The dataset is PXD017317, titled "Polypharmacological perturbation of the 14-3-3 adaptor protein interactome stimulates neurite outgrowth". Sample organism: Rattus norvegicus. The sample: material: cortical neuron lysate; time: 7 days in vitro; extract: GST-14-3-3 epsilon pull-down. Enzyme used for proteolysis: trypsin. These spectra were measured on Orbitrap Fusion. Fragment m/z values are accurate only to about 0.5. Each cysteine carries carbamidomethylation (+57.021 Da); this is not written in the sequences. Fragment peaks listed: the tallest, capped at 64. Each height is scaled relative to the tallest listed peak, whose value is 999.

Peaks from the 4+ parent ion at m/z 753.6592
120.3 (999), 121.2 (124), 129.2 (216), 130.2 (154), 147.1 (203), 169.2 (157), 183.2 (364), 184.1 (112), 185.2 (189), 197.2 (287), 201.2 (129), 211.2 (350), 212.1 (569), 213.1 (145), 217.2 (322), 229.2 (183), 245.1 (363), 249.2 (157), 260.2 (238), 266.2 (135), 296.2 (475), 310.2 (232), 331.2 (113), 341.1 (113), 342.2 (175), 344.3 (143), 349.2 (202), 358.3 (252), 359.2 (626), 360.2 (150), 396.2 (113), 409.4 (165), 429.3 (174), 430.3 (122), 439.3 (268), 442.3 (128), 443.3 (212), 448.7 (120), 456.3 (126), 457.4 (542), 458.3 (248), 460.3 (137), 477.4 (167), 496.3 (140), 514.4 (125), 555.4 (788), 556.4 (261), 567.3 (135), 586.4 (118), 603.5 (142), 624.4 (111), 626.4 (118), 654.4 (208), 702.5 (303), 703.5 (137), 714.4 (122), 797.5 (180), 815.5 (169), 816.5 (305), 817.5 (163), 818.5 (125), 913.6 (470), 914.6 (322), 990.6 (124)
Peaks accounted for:
147.1: y1 +K
260.2: y2 +I
359.2: y3 +V
555.4: y5 +PV
702.5: y6 +F
816.5: y7 +N
913.6: y8 +P
245.1: b2 +FP
358.3: b3 +L
586.4: b5 +VE
714.4: b6 +Q
815.5: b7 +T
129.2: y1-H2O
439.3: b4-H2O
797.5: b7-H2O
217.2: a2
429.3: a4
457.4: b4 or y8^2+
120.3: imm F
360.2: y3 iso1
556.4: y5 iso1
703.5: y6 iso1
817.5: y7 iso1
914.6: y8 iso1
Candidates: {"FPLVEQTFFPNHKPMLTAPNFPVVIK": "99%"}
Mods: none | Chemical formula: C146H219N33O34S | Theoretical neutral mass: 3010.6143 Da | Precursor mass error: -2.2 ppm | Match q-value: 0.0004 | Source protein: Synapsin-3 (Syn3, O70441) | Protein positions: 222-247 | Stretches of unproven order: F1-P2, V4-E5, F8-A18, P22-V23